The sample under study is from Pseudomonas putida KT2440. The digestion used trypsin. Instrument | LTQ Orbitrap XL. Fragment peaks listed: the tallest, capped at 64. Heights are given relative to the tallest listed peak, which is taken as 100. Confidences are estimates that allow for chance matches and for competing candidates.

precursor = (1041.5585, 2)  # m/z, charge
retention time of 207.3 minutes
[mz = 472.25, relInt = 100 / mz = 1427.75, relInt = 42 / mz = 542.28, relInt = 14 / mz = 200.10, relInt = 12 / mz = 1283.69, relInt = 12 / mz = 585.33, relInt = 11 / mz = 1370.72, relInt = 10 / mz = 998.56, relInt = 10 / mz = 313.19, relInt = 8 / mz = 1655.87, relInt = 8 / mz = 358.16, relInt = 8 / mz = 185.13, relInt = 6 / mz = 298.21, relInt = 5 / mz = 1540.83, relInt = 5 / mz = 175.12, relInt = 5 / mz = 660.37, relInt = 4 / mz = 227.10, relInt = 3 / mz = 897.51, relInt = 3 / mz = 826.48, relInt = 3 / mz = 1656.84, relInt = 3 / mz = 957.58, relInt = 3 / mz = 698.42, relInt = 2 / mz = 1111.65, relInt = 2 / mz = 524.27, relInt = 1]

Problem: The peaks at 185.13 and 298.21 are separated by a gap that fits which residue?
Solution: The gap comes to 113.08. The residue that fits is leucine or isoleucine (L/I), residue mass 113.08.

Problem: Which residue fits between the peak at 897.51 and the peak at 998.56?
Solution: The difference is 101.05, which corresponds to threonine (T), residue mass 101.05.

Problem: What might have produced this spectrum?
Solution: ALLEDIGSGDITAQLIPAER
Estimated probability: 99%
Next best: none

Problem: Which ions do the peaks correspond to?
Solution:
175.12 → y1
185.13 → b2
200.10 → AQ internal
298.21 → b3
313.19 → AQL internal
358.16 → LED internal
472.25 → y4
524.27 → b5-H2O
542.28 → b5
585.33 → y5
698.42 → y6
826.48 → y7
897.51 → y8
998.56 → y9
1111.65 → y10
1283.69 → y12
1370.72 → y13
1427.75 → y14
1540.83 → y15
1655.87 → y16

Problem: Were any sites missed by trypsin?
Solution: Missed sites: 0.

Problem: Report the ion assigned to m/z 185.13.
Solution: The ion b2 accounts for m/z 185.13: the first 2 residues (AL), charge 1+.